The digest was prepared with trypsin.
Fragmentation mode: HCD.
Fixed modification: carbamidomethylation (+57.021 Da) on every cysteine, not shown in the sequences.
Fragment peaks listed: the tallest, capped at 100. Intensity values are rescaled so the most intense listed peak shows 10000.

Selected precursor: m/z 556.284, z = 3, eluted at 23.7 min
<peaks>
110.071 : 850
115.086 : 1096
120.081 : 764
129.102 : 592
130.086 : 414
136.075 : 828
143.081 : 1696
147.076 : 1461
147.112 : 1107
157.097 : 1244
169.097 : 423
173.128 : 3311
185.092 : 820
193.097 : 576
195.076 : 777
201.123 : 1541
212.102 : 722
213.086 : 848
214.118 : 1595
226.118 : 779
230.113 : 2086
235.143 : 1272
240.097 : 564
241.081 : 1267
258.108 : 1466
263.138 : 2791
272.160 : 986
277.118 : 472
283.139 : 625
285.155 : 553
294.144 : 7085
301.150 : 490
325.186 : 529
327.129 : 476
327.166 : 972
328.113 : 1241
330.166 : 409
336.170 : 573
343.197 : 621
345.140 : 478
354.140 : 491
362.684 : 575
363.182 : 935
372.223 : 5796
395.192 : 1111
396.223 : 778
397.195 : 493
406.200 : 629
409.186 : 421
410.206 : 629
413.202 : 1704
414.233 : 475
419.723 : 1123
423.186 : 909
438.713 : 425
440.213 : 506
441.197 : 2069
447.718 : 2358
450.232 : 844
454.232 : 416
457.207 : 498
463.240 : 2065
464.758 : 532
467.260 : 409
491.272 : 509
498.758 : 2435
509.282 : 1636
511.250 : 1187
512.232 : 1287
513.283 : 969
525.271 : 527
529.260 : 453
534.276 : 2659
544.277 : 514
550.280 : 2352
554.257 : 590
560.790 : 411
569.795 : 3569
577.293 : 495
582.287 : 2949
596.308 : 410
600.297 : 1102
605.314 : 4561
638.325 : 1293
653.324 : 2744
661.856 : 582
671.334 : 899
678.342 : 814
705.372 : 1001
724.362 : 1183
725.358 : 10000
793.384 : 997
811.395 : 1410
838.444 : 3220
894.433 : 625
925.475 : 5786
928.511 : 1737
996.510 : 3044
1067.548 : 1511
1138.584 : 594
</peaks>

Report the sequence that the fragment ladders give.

The precursor ion at m/z 556.284 carries charge 3+, so its neutral mass is 1665.830 Da.

y ions: C-terminus first, starting mass water plus a proton (19.018):
y1 147.112: +128.094 = K
y3 372.223: +225.111 = a gap (could be P + Q, in either order)
y4 509.282: +137.059 = H
y5 638.325: +129.043 = E
y6 725.358: +87.033 = S
y7 838.444: +113.086 = L/I
y8 925.475: +87.031 = S
y9 996.510: +71.035 = A
y10 1067.548: +71.038 = A
y11 1138.584: +71.036 = A
MH+ exceeds the last y ion by 528.25, corresponding to residues left unassigned

b ions read from the N-terminal end; the starting point is a proton (1.007):
b2 258.108: +257.101 = a gap (could be A + W, or C(+57.02) + P, or E + Q, in either order)
b3 345.140: +87.032 = S
b5 529.260: +184.120 = a gap (could be A + L/I, in either order)
b6 600.297: +71.037 = A
b7 671.334: +71.037 = A

These singly charged ions give only part of the sequence: [gap 257.101]S[gap 184.120]AAASLSEH[gap 225.111]K. Leu and Ile weigh the same, so both are written L.

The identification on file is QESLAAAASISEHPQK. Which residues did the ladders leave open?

257.101 Da is QE, whose residues add up to 257.101.
184.120 Da is LA, whose residues add up to 184.121.
225.111 Da is PQ, whose residues add up to 225.111.
Calculated mass 1665.832 Da; observed 1665.830 Da.

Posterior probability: 0.99
Annotation:
  110.071 H immonium
  115.086 internal-AA-CO
  129.102 y1-H2O
  130.086 y1-NH3
  143.081 internal-AA
  147.112 y1
  173.128 internal-SL-CO
  201.123 internal-SL
  214.118 internal-AAA
  226.118 internal-PQ
  230.113 a2
  240.097 b2-H2O
  241.081 b2-NH3
  258.108 b2
  272.160 internal-SLA
  285.155 internal-AAAA
  301.150 internal-AAAS
  327.129 b3-H2O
  328.113 b3-NH3
  330.166 internal-ESL
  343.197 internal-SLAA
  345.140 b3
  354.140 internal-SEH
  363.182 y6^2+
  372.223 y3
  419.723 y7^2+
  440.213 b4-H2O
  441.197 b4-NH3
  454.232 y8-H2O^2+
  463.240 y8^2+
  491.272 y4-H2O
  498.758 y9^2+
  509.282 y4
  511.250 b5-H2O
  512.232 b5-NH3
  525.271 y10-H2O^2+
  529.260 b5
  534.276 y10^2+
  550.280 precursor-H2O^3+
  560.790 y11-H2O^2+
  569.795 y11^2+
  582.287 b6-H2O
  596.308 y12-H2O^2+
  600.297 b6
  605.314 y12^2+
  638.325 y5
  653.324 b7-H2O
  661.856 y13^2+
  671.334 b7
  705.372 y14^2+
  724.362 b8-H2O
  725.358 y6
  811.395 b9-H2O
  838.444 y7
  925.475 y8
  996.510 y9
  1067.548 y10
  1138.584 y11